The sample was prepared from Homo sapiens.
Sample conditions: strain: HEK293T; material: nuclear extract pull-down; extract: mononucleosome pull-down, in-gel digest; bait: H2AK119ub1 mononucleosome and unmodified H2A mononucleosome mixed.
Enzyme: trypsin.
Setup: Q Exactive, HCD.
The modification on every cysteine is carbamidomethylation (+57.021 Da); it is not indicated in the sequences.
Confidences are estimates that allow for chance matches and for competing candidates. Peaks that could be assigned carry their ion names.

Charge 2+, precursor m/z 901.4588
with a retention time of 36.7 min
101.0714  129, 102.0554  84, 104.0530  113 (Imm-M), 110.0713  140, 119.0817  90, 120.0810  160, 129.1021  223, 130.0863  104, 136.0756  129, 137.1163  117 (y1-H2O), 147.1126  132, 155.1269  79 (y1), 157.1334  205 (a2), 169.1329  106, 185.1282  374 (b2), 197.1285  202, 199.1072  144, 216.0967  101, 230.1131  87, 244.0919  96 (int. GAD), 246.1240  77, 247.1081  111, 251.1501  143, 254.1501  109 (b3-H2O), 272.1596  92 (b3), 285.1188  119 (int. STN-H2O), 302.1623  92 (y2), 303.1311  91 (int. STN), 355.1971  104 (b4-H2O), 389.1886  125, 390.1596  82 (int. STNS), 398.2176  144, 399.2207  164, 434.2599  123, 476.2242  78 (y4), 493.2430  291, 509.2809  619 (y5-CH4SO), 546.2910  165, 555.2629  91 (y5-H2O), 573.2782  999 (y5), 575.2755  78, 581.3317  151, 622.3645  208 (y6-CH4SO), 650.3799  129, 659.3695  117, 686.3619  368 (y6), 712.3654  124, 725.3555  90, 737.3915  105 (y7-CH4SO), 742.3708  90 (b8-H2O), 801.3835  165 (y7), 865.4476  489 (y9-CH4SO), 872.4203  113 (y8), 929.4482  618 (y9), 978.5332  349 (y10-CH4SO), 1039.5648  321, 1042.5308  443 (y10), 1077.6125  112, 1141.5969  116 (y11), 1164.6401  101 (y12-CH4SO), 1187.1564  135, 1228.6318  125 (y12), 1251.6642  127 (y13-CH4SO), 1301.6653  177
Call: LASTNSSVLGADLPSSM(+15.99)K(+8.01), high
Calculated mass: 1800.9019 Da
Precursor mass error: +0.6 ppm
Bonds covered: 13 of 17
Neutral mass: 1800.903 Da
Residues whose order the peaks leave open: L1-A2, T4-S6